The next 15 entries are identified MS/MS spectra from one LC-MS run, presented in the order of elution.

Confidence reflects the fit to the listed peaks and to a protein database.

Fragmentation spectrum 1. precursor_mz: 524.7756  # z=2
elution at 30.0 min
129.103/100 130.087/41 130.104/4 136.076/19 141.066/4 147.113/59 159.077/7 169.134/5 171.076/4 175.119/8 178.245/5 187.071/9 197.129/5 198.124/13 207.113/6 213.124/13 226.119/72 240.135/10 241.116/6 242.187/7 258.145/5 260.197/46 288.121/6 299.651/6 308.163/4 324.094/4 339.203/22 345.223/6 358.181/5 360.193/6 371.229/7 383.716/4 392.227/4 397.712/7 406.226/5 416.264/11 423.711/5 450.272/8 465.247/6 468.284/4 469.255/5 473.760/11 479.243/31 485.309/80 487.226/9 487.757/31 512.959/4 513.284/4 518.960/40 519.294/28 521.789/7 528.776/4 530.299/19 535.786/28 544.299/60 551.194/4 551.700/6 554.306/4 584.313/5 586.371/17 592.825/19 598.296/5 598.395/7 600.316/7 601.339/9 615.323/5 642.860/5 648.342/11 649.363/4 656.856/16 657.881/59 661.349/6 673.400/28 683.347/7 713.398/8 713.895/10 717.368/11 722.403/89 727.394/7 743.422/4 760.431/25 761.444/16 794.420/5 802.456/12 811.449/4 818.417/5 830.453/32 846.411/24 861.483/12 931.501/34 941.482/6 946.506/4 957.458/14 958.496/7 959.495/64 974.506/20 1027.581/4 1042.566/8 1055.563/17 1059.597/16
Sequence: ADTSSGLAGIR picked at isotope +1 85%
Share of listed intensity explained: 12%
Cleavages seen: 7 of 10
Protein's organism: Moorella thermoacetica
Peak identities: 959.495 y10-NH3, 673.400 y7, 760.431 y8, 586.371 y6, 861.483 y9, 416.264 y4, 187.071 b2, 175.119 y1, 159.077 a2, 958.496 y10-H2O, 345.223 y3, 288.121 b3

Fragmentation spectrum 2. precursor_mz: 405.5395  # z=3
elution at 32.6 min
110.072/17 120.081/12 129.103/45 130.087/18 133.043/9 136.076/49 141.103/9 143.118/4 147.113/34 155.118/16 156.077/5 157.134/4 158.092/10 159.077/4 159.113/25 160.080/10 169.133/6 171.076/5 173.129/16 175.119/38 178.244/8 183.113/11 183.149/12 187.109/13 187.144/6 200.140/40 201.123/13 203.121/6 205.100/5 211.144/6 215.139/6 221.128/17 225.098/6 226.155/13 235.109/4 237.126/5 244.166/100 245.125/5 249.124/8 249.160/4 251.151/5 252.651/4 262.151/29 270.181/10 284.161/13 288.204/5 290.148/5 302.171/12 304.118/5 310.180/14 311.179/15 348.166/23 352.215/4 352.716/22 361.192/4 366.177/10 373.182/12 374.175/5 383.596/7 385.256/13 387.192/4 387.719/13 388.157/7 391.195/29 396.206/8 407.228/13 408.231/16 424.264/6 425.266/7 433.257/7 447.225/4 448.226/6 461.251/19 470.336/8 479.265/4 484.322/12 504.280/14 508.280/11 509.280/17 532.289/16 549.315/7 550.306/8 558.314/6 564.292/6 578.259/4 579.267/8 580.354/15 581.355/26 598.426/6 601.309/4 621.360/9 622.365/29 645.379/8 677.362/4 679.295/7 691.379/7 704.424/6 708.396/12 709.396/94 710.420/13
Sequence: EVHLAC(cam)LESR picked at isotope +1 99%
Share of listed intensity explained: 19%
Cleavages seen: 7 of 9
Peak identities: 175.119 y1, 391.195 y3, 262.151 y2, 348.166 b3-H2O, 461.251 b4-H2O, 110.072 imm. H, 532.289 b5-H2O, 504.280 y4, 201.123 a2, 373.182 y3-H2O, 366.177 b3, 158.092 y1-NH3, 133.043 imm. C(cam), 550.306 b5, 245.125 y2-NH3, 479.265 b4

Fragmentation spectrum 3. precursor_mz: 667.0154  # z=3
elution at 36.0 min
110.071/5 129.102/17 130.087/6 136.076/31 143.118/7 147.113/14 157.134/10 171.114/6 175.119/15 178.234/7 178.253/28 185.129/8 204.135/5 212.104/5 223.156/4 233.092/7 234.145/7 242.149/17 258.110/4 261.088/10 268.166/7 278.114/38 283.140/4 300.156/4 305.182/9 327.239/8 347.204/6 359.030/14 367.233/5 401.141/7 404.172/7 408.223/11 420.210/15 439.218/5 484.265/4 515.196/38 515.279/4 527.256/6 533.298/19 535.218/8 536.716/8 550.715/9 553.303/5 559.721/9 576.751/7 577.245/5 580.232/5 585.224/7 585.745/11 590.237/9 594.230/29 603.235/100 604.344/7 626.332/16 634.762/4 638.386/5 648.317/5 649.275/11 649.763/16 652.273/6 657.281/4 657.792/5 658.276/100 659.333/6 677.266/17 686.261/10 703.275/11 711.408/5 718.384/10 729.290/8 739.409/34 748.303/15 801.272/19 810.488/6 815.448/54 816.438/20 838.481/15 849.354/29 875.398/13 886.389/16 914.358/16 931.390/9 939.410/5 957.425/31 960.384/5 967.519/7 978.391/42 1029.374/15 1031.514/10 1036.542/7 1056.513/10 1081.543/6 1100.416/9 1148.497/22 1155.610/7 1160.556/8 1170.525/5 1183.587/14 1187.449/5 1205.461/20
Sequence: RPSGEVLVESEPNASVTAR picked at isotope +1 99%
Share of listed intensity explained: 18%
Cleavages seen: 11 of 18
Peak identities: 815.448 y8, 739.409 b7, 533.298 y5, 626.332 b6, 175.119 y1, 838.481 b8, 1183.587 b11, 408.223 y8 2+, 718.384 y7, 1031.514 y10, 1160.556 y11, 967.519 b9, 1036.542 b10-H2O, 604.344 y6, 347.204 y3, 527.256 b5, 810.488 a8, 484.265 b9 2+

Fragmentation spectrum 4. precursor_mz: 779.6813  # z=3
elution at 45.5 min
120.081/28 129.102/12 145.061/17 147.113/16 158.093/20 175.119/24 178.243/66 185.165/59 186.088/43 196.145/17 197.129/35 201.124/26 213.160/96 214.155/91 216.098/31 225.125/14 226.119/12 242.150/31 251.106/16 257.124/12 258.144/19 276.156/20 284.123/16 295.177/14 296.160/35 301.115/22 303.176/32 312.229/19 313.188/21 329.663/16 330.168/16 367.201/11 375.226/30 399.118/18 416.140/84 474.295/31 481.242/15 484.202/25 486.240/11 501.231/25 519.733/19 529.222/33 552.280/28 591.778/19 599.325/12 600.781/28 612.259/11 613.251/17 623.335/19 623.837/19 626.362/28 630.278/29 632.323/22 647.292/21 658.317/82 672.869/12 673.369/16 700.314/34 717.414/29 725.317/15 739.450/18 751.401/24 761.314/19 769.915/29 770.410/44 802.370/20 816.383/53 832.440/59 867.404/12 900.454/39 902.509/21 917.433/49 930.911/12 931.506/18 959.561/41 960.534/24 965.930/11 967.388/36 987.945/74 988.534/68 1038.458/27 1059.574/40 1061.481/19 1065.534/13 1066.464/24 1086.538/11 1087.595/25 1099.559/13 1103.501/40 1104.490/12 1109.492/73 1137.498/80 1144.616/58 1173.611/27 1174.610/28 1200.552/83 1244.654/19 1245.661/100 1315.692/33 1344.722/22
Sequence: SGAFGGQEGPGVAPGETGTPEEQR + a sodium ion in place of a proton (+21.982 Da) (site open) 90%
Peak identities: 1200.552 y11, 658.317 y5, 1137.498 b13, 987.945 y20 2+, 816.383 y7, 917.433 y8, 1103.501 y10, 967.388 b11, 303.176 y2, 216.098 b3, 600.781 y11 2+, 120.081 imm. F, 1038.458 a12, 484.202 int PEEQ, 175.119 y1, 1066.464 b12, 158.093 y1-NH3, 1061.481 y21 2+, 591.778 y11-H2O 2+, 145.061 b2, 329.663 y5 2+, 284.123 int PGE, 226.119 int APG, 930.911 y18 2+

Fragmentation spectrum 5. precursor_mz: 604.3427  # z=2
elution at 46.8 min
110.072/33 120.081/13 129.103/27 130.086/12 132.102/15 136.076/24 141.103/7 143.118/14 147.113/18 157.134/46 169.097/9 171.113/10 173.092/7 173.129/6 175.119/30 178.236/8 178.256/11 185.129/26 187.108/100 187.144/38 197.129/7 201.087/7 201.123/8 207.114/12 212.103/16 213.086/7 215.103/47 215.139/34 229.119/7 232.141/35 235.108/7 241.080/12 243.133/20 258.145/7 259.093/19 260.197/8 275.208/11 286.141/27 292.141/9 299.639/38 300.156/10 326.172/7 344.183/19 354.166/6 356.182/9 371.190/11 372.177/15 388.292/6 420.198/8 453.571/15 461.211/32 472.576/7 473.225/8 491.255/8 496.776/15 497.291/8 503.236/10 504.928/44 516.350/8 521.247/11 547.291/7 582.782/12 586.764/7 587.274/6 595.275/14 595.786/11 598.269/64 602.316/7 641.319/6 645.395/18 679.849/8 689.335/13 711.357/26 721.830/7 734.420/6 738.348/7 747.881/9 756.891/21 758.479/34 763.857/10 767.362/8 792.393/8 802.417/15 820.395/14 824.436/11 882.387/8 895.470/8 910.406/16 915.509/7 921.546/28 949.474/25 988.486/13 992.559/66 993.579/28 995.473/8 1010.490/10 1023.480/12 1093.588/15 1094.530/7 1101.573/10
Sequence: DVAYLEQLKK picked at isotope +1 99%
Share of listed intensity explained: 23%
Cleavages seen: 8 of 9
Protein's organism: Moorella thermoacetica
Peak identities: 187.108 a2, 215.103 b2, 758.479 y6, 921.546 y7, 129.103 y1-H2O, 286.141 b3, 136.076 imm. Y, 645.395 y5, 147.113 y1, 130.086 y1-NH3, 371.190 int LEQ, 275.208 y2, 516.350 y4, 258.145 a3, 388.292 y3

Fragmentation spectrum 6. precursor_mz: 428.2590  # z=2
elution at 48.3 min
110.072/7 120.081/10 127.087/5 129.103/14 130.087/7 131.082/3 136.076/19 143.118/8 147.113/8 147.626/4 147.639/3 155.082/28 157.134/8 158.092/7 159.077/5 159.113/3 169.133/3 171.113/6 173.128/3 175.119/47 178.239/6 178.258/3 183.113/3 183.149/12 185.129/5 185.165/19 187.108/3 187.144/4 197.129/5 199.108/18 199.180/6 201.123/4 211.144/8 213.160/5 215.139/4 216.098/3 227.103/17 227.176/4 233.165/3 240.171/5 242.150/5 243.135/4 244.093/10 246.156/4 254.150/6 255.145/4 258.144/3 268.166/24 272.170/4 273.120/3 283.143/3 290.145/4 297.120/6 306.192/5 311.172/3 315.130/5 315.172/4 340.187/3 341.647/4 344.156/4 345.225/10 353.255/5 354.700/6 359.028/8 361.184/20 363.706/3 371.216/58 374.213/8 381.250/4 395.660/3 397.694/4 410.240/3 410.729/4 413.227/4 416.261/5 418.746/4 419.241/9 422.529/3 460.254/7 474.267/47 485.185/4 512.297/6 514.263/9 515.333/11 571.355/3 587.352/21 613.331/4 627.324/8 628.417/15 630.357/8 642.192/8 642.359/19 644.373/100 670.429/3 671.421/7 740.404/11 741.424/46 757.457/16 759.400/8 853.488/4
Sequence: LPGILADR picked at isotope +1 99%
Share of listed intensity explained: 51%
Cleavages seen: 7 of 7
Protein's organism: Moorella thermoacetica
Peak identities: 644.373 y6, 371.216 y7 2+, 175.119 y1, 474.267 y4, 741.424 y7, 155.082 int PG, 268.166 b3, 587.352 y5, 361.184 y3, 183.149 a2, 419.241 prec-NH3 2+, 143.118 int GI-CO, 211.144 b2, 157.134 int LA-CO, 158.092 y1-NH3, 199.180 int IL-CO, 171.113 int GI, 240.171 a3, 185.129 int LA, 353.255 a4, 127.087 int PG-CO, 344.156 y3-NH3, 381.250 b4, 227.176 int IL, 290.145 y2, 273.120 y2-NH3

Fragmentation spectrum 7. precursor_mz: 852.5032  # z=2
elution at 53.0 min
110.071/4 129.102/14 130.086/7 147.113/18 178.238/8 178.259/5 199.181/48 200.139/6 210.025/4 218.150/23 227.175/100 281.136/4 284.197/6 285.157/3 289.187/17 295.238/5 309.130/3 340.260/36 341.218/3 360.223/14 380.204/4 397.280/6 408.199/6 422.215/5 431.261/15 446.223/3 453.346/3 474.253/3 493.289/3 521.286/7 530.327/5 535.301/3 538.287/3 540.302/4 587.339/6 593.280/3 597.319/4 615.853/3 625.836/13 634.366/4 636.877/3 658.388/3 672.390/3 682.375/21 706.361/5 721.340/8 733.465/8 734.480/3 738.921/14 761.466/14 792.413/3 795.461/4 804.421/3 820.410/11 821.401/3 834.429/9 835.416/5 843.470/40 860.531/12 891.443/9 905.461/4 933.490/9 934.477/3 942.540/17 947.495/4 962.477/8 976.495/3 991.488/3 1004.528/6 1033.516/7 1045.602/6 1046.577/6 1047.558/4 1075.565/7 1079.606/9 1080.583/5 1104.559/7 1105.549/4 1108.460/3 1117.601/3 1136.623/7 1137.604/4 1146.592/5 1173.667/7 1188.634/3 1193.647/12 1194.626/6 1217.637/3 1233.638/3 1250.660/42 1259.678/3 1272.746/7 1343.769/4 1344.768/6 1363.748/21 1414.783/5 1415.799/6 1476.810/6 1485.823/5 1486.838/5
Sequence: ILILGGGHVGQQVAAAAK picked at isotope +1 99%
Share of listed intensity explained: 70%
Cleavages seen: 16 of 17
Peak identities: 227.175 b2, 199.181 a2, 1250.660 y14, 843.470 y9, 340.260 b3, 218.150 y2, 1363.748 y15, 682.375 y15 2+, 147.113 y1, 289.187 y3, 942.540 y10, 431.261 y5, 738.921 y16 2+, 360.223 y4, 761.466 b8, 129.102 y1-H2O, 625.836 y14 2+, 1193.647 y13, 860.531 b9, 1079.606 y11, 1173.667 b12, 130.086 y1-NH3, 1272.746 b13, 1136.623 y12, 1476.810 y16, 587.339 b12 2+, 284.197 int ILG, 1045.602 b11, 1344.768 b14 13C, 397.280 int LILG, 200.139 y2-H2O, 530.327 y6, 422.215 int HVGQ, 597.319 y13 2+, 795.461 y17 2+, 1343.769 b14, 540.302 y11 2+, 110.071 imm. H, 658.388 y7, 453.346 b4, 285.157 int VGQ, 672.390 b14 2+, 636.877 b13 2+, 341.218 int ILGG, 309.130 int GGGH, 1233.638 y14-NH3

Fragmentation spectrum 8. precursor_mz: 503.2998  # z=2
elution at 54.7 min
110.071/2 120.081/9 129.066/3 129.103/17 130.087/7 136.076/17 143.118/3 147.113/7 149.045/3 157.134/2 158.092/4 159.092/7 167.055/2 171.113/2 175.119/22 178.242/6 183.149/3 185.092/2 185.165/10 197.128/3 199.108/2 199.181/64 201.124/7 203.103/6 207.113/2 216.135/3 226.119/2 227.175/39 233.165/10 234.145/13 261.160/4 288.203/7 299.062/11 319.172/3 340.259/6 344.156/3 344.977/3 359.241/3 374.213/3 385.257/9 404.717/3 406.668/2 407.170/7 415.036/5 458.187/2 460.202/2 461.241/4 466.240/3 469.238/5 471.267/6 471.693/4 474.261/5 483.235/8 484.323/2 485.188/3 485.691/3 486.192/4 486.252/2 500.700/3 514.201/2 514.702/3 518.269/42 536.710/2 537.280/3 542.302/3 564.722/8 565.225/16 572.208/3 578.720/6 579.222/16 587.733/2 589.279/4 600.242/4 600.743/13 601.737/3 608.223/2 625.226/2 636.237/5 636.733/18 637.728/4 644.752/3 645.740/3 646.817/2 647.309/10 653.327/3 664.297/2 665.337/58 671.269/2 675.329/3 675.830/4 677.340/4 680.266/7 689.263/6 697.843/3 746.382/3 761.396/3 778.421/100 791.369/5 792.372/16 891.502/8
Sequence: IILFGSQAR picked at isotope +1 99%
Share of listed intensity explained: 46%
Cleavages seen: 6 of 8
Peak identities: 778.421 y7, 199.181 a2, 665.337 y6, 518.269 y5, 227.175 b2, 175.119 y1, 233.165 int LF-CO, 120.081 imm. F, 891.502 y8, 340.259 b3, 261.160 int LF, 158.092 y1-NH3, 761.396 y7-NH3, 374.213 y3, 344.156 int GSQA

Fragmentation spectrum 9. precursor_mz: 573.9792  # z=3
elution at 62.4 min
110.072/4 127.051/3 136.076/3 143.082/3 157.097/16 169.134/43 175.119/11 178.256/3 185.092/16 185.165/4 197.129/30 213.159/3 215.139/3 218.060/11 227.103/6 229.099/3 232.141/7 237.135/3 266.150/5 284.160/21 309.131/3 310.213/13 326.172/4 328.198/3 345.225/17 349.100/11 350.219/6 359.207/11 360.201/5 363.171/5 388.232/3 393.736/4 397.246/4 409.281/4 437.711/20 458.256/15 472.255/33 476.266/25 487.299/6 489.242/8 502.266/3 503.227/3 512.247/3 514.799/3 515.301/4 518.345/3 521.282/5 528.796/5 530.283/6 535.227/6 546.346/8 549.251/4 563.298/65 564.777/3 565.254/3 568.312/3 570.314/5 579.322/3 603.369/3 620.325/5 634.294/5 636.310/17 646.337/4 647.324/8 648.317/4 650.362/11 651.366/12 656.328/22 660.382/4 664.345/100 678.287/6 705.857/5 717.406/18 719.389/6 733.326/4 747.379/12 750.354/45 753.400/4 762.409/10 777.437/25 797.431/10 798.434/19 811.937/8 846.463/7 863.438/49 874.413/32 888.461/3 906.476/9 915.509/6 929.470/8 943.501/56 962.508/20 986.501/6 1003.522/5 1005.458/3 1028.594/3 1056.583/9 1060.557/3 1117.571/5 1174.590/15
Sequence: PVIVHGGGPEITSMLGR 99%
Share of listed intensity explained: 58%
Cleavages seen: 16 of 16
Peak identities: 664.345 y6, 563.298 y5, 943.501 b10, 169.134 a2, 472.255 b10 2+, 197.129 b2, 777.437 y7, 476.266 y4, 656.328 y13 2+, 717.406 b8, 345.225 y3, 458.256 y4-H2O, 1174.590 y12, 310.213 b3, 359.207 b8 2+, 175.119 y1, 762.409 y15 2+, 906.476 y8, 1056.583 b11, 546.346 b5, 647.324 y6-NH3, 811.937 y16 2+, 232.141 y2, 350.219 int IVH, 915.509 a10, 227.103 int PE, 986.501 y9-NH3, 528.796 b11 2+, 570.314 b12-H2O 2+, 1003.522 y9, 705.857 y14 2+, 1117.571 y11, 110.072 imm. H, 409.281 b4, 646.337 y6-H2O, 185.165 int VI-CO, 660.382 b7, 753.400 y15-H2O 2+, 518.345 a5, 215.139 int IT, 502.266 y9 2+, 1028.594 a11, 888.461 y8-H2O, 237.135 int VH, 579.322 b12 2+, 328.198 y3-NH3, 309.131 int HGGG, 213.159 int VI, 1060.557 y10

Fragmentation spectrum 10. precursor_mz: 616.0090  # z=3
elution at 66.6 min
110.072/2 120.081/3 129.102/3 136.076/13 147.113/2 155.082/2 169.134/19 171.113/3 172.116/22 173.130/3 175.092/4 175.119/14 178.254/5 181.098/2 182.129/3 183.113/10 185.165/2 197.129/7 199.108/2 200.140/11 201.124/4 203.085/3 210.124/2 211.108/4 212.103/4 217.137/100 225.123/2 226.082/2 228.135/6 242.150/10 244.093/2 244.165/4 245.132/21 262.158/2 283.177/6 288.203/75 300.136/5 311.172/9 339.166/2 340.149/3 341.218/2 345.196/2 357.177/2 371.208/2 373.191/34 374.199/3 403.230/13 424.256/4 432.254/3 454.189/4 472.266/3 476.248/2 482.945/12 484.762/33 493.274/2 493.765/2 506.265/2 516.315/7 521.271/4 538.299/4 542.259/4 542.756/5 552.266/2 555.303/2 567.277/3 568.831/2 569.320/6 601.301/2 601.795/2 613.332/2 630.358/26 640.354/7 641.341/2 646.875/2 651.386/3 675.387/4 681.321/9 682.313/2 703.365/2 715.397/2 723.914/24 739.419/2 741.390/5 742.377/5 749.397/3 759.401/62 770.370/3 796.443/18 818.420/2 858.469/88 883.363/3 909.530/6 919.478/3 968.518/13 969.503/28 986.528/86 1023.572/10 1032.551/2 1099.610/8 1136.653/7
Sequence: MAPVPGGVINIGVAHGSLR picked at isotope +1 99%
Share of listed intensity explained: 23%
Cleavages seen: 15 of 18
Peak identities: 288.203 y2, 723.914 y15 2+, 796.443 y8, 175.119 y1, 1023.572 y10, 311.172 int VPGG, 1136.653 y11, 640.354 y6, 228.135 int GVA, 569.320 y5, 909.530 y9, 300.136 b3, 175.092 a2, 212.103 int PGG, 538.299 int PGGVIN, 675.387 y14 2+, 424.256 int PGGVI, 432.254 y4, 203.085 b2, 919.478 b10-NH3, 110.072 imm. H, 646.875 y13 2+, 739.419 y7, 568.831 y11 2+, 715.397 y15-NH3 2+, 1032.551 b11-NH3, 341.218 int INI

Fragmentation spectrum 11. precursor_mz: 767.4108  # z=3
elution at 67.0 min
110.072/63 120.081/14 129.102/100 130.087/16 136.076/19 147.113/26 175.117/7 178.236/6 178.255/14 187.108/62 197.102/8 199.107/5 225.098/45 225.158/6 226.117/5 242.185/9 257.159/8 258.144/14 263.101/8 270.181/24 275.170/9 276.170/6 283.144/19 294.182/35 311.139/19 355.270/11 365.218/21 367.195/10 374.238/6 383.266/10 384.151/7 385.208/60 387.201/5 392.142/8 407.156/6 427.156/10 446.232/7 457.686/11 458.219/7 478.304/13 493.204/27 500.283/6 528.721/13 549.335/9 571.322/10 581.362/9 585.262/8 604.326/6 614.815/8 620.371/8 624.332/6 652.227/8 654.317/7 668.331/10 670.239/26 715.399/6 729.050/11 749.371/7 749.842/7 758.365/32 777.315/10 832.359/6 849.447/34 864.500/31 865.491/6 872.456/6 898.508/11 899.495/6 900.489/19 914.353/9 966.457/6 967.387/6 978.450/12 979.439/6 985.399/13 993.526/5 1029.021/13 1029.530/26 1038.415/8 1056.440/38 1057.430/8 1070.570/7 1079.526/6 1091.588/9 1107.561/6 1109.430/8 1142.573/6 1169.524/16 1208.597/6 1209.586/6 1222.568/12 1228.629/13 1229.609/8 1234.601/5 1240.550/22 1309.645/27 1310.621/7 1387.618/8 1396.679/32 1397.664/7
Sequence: LKGEEGLIMVHIEPQSYVQK picked at isotope +2 90%
Share of listed intensity explained: 27%
Cleavages seen: 9 of 19
Peak identities: 129.102 y1-H2O, 110.072 imm. H, 849.447 y7, 1029.530 y18 2+ 13C, 147.113 y1, 136.076 imm. Y, 130.087 y1-NH3, 258.144 y2-NH3, 1029.021 y18 2+, 1228.629 y10, 729.050 y19 3+, 242.185 b2, 275.170 y2, 257.159 y2-H2O, 614.815 y10 2+, 624.332 y5, 374.238 y3, 604.326 b11 2+, 225.158 b2-NH3, 872.456 b16-H2O 2+

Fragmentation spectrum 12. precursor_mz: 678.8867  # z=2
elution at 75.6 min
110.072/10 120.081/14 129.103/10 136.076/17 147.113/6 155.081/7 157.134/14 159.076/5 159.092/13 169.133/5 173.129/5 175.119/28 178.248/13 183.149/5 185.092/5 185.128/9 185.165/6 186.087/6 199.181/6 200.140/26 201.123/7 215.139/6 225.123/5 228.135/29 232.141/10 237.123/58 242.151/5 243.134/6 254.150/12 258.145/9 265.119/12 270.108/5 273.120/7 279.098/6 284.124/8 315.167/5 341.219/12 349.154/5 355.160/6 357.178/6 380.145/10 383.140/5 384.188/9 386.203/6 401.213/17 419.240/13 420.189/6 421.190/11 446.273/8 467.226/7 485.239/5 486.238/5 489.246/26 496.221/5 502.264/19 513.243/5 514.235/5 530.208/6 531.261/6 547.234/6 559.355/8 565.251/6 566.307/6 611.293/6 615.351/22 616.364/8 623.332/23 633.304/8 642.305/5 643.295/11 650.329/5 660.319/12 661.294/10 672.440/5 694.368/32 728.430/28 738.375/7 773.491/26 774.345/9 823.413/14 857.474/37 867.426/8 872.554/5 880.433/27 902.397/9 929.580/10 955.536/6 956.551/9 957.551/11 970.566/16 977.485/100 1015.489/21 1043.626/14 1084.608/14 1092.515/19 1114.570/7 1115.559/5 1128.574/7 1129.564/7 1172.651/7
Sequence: ASLNLEIITPER picked at isotope +1 90%
Share of listed intensity explained: 19%
Cleavages seen: 9 of 11
Peak identities: 857.474 y7, 728.430 y6, 175.119 y1, 615.351 y5, 502.264 y4, 401.213 y3, 970.566 y8, 1084.608 y9, 254.150 b3-H2O, 384.188 y3-NH3, 955.536 b9, 386.203 b4, 611.293 b6-NH3, 159.076 b2, 485.239 y4-NH3

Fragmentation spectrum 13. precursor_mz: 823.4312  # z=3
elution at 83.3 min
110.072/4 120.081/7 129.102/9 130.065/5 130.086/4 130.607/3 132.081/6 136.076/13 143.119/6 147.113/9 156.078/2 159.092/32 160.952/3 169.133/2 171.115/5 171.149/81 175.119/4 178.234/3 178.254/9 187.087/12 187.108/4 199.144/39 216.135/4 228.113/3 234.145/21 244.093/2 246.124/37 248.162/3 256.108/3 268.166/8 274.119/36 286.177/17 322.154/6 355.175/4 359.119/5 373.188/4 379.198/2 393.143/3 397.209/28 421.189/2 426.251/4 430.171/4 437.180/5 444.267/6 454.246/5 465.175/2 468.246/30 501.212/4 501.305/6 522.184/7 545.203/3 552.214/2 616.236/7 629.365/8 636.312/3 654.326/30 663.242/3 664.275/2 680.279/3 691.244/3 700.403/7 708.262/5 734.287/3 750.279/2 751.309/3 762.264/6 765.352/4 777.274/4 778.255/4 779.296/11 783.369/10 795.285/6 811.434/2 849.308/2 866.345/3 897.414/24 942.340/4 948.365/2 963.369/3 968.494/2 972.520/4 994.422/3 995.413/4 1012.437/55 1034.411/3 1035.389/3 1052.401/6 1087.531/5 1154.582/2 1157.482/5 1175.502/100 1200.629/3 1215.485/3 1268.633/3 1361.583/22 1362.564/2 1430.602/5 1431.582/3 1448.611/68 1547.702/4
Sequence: VAFTANNHLWLLDGSQAGAGPVTK picked at isotope +1 90%
Share of listed intensity explained: 11%
Cleavages seen: 10 of 23
Protein's organism: Moorella thermoacetica
Peak identities: 159.092 imm. W, 147.113 y1, 129.102 y1-H2O, 629.365 y7, 700.403 y8, 120.081 imm. F, 143.119 a2, 501.305 y5, 171.115 b2, 110.072 imm. H, 130.086 y1-NH3, 972.520 y11, 248.162 y2, 1200.629 y13, 968.494 b9, 1154.582 b10, 811.434 y9-NH3

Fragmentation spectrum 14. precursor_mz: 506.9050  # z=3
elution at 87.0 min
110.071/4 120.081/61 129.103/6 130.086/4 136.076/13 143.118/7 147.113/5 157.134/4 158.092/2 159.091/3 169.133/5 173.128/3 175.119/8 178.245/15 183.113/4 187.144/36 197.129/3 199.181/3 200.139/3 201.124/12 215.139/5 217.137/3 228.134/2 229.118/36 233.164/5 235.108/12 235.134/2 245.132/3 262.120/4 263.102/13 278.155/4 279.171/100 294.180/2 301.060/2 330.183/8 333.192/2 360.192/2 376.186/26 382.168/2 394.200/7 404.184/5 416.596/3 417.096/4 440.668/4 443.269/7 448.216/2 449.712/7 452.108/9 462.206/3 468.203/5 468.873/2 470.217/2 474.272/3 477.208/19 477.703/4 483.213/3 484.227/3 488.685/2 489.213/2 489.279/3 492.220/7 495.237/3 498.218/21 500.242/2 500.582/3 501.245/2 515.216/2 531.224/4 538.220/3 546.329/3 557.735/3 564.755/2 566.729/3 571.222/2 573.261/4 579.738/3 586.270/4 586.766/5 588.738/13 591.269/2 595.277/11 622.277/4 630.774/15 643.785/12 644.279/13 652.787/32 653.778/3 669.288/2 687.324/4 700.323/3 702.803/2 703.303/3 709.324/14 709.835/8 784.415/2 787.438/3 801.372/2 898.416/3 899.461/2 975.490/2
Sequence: TLDAEEIYAQVTK + a calcium ion in place of two protons (+37.947 Da) (site open) 90%
Peak identities: 187.144 a2, 652.787 y11 2+, 709.324 y12 2+, 644.279 y11-NH3 2+, 136.076 imm. Y, 643.785 y11-H2O 2+, 595.277 y10 2+, 129.103 y1-H2O, 147.113 y1, 215.139 b2, 586.766 y10-NH3 2+, 130.086 y1-NH3, 586.270 y10-H2O 2+, 197.129 b2-H2O, 700.323 y12-H2O 2+, 546.329 y5, 495.237 y8 2+

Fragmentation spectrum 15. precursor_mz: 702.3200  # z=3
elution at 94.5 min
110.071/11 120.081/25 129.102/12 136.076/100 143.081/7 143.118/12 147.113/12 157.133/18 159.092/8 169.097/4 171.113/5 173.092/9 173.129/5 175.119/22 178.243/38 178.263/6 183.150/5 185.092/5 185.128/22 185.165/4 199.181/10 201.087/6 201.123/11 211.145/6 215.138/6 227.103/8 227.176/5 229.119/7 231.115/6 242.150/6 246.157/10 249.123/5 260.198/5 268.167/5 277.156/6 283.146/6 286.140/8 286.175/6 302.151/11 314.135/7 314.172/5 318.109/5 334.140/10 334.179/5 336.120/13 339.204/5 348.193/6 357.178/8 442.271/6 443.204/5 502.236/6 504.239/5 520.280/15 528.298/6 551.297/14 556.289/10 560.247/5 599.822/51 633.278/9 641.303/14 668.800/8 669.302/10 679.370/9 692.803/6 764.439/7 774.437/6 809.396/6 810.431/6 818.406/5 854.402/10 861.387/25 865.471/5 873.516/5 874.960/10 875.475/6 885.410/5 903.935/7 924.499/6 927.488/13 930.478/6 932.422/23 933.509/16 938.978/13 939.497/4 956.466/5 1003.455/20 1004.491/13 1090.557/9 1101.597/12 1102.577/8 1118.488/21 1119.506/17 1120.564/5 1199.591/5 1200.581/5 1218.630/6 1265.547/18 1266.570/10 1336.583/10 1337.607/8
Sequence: DGYFTALAFDAAGYHEEAR picked at isotope +1 99%
Share of listed intensity explained: 35%
Cleavages seen: 11 of 18
Peak identities: 136.076 imm. Y, 120.081 imm. F, 861.387 y7, 932.422 y8, 175.119 y1, 1118.488 y10, 1003.455 y9, 1265.547 y11, 641.303 y5, 336.120 b3, 110.071 imm. H, 669.302 y12 2+ 13C, 1336.583 y12, 246.157 y2, 334.140 int AFD, 633.278 y11 2+, 668.800 y12 2+, 286.175 int TAL, 502.236 y9 2+, 504.239 y4, 318.109 b3-H2O, 268.167 int TAL-H2O

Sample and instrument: The sample was obtained from Moorella thermoacetica ATCC 39073. Proteomics of the Moorella thermoacetica-CdS photosynthetic biohybrid system, aiming to clarify electron transport, CO2 fixation and energy production. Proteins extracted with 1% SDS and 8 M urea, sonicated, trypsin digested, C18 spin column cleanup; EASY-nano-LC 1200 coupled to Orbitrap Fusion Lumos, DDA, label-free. Sample conditions: strain: ATCC 39073. The proteins were cleaved with trypsin. The instrument was Orbitrap Fusion Lumos, and the fragmentation method was HCD.